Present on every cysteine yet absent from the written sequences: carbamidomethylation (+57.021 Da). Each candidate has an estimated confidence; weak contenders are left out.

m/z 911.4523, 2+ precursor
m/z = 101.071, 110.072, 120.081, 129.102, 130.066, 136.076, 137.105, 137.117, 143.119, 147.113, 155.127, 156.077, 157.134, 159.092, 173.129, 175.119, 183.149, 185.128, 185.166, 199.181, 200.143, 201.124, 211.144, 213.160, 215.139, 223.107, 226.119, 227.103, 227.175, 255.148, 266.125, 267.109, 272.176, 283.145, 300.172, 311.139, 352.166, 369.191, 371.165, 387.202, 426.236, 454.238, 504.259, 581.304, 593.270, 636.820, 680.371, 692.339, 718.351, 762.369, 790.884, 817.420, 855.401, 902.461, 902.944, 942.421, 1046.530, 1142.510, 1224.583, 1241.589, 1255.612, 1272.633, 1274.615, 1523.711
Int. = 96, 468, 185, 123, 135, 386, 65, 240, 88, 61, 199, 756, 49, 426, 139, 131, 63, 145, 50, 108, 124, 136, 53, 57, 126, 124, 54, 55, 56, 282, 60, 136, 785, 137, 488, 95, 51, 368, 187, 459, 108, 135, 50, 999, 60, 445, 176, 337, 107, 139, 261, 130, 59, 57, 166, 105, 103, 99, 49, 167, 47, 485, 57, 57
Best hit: WLSYPETQHVPLSQH
Reliability: 99%
Formula: C84H120N22O24
Mass error: +3.0 ppm
Intensity explained: 70%
Bond coverage: 9 of 14
Species: Homo sapiens
Observed mass: 1820.890 Da
Explained peaks:
101.07  imm. Q
110.07  imm. H
136.08  imm. Y
156.08  y1
159.09  imm. W
173.13  int LS-CO
183.15  int PL-CO
201.12  int LS
211.14  int PL
227.10  int PE
266.13  y2-H2O
267.11  y2-NH3
272.18  a2
300.17  b2
369.19  b3-H2O
371.17  y3
387.20  b3
426.24  int PLSQ
581.30  y5
593.27  int PETQH
636.82  y11^2+
680.37  y6
692.34  int PETQHV
718.35  y12^2+
817.42  y7
902.94  p-NH3^2+
1046.53  y9
1142.51  b9
1224.58  b10-NH3
1241.59  b10
1255.61  y11-NH3
1272.63  y11

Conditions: Species of origin: Homo sapiens. The data were collected using HCD fragmentation.